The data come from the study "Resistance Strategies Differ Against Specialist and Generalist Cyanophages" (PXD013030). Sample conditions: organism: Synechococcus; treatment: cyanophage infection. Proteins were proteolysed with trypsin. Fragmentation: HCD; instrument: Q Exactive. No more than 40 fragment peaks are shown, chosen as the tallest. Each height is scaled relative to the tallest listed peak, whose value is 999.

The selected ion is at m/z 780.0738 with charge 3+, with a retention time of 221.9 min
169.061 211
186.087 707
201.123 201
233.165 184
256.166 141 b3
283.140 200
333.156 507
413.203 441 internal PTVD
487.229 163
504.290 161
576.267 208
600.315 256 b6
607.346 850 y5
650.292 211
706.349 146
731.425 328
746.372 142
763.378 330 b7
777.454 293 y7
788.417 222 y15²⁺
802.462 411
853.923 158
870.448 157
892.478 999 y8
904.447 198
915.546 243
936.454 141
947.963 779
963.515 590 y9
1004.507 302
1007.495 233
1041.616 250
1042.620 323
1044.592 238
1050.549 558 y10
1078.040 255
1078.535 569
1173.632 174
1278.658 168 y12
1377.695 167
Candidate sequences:
1) AAISAWYPTVDLSAN(deam)GLPSYLK - 90%
Mods: deamidation on N15; Precursor error: +4.4 ppm; Observed mass: 2337.200 Da; Order taken from the database: A1-I3, S4-W6, P8-V10, D11-L12, G16-L17, P18-K22